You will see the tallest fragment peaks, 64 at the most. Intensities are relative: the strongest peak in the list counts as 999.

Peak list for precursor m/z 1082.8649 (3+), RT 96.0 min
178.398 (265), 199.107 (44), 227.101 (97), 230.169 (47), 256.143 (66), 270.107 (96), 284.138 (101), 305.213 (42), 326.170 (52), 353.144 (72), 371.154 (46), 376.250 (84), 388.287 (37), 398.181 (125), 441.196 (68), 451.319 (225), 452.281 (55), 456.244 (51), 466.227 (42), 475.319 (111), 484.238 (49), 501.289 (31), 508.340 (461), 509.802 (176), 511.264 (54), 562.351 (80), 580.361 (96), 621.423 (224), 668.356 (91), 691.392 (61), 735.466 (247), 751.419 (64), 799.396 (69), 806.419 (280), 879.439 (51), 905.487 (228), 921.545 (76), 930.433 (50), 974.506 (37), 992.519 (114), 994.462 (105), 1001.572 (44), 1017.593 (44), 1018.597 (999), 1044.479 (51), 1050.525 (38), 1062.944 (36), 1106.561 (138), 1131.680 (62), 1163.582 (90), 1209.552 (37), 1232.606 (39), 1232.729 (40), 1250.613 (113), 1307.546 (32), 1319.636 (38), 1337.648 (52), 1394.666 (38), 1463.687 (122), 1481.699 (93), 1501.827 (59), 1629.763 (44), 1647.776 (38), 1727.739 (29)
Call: [TMTpro]-AVSEDVSNGSSGSPS[Phospho]PGDTLPWNLGK[TMTpro] [75%]; else [TMTpro]-AVSEDVSNGSSGS[Phospho]PSPGDTLPWNLGK[TMTpro] [25%]
Positional isomers that this scan does not fully resolve.
Neutral mass: 3245.573 Da
Annotation (top candidate): y1 = 451.319 | y2 = 508.340 | y3 = 621.423 | y4 = 735.466 | y5 = 921.545 | y6 = 1018.597 | y6²⁺ = 509.802 | y7 = 1131.680 | y8 = 1232.729 | y11 = 1501.827 | y11²⁺ = 751.419 | b1 = 376.250 | b2 = 475.319 | b3 = 562.351 | b4 = 691.392 | b5 = 806.419 | b6 = 905.487 | b7 = 992.519 | b8 = 1106.561 | b9 = 1163.582 | b10 = 1250.613 | b11 = 1337.648 | b12 = 1394.666 | b13 = 1481.699 | y6-NH3 = 1001.572 | y6-NH3²⁺ = 501.289 | b7-H2O = 974.506 | b10-H2O = 1232.606 | b11-H2O = 1319.636 | b13-H2O = 1463.687 | b15-H3PO4 = 1647.776 | b15-H2O = 1727.739 | int PW-CO = 256.143 | int PGD = 270.107 | int PW = 284.138 | int PGDT = 371.154 | int PWN = 398.181 | int PGDTL = 484.238 | int LPWN = 511.264 | cleaved tag = 305.213

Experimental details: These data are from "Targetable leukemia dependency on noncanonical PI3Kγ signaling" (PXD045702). The sample was obtained from Homo sapiens. Sample conditions: extract: phosphopeptide enrichment (Fe-NTA). Cleavage enzyme: trypsin. The peptide ions were fragmented by HCD; the mass spectrometer was Orbitrap Fusion Lumos.